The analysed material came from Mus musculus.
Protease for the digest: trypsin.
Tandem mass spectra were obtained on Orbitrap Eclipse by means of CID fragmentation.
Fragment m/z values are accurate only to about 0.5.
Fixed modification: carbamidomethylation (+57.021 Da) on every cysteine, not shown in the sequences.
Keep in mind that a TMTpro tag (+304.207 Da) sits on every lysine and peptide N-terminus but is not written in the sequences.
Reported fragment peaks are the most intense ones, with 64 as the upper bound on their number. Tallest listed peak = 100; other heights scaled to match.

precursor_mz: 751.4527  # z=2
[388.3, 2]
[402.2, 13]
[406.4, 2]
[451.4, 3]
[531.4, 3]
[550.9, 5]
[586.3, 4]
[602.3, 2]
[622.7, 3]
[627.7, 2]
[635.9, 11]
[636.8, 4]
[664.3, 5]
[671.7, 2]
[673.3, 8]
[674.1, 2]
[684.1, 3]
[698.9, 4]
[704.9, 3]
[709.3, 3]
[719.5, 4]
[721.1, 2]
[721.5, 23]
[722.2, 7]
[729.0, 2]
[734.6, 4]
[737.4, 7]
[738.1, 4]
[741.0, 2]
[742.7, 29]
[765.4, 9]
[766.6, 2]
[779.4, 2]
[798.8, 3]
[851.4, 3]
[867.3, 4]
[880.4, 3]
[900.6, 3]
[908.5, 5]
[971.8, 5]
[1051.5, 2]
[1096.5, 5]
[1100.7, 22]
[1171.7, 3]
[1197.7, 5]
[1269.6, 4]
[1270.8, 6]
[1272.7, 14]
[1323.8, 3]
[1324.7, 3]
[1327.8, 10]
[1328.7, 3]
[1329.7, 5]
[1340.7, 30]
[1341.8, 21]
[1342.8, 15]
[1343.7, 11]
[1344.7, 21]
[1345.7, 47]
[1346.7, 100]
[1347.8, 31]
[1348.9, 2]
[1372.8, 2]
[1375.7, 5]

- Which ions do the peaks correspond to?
  y4 = 402.2 | y5 +E = 531.4 | y6 +A = 602.3 | y7 +Y = 765.4 | b2 +KY = 900.6 | b4 +AE = 1100.7 | b5 +A = 1171.7 | b6 +V = 1270.8 | b6^2 = 635.9 | b7 +G = 1327.8 | precursor-H2O^2 = 742.7 | y7+i = 766.6 | b7+i = 1328.7

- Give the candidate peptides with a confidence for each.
  KYAEAVGR [secure, 99%]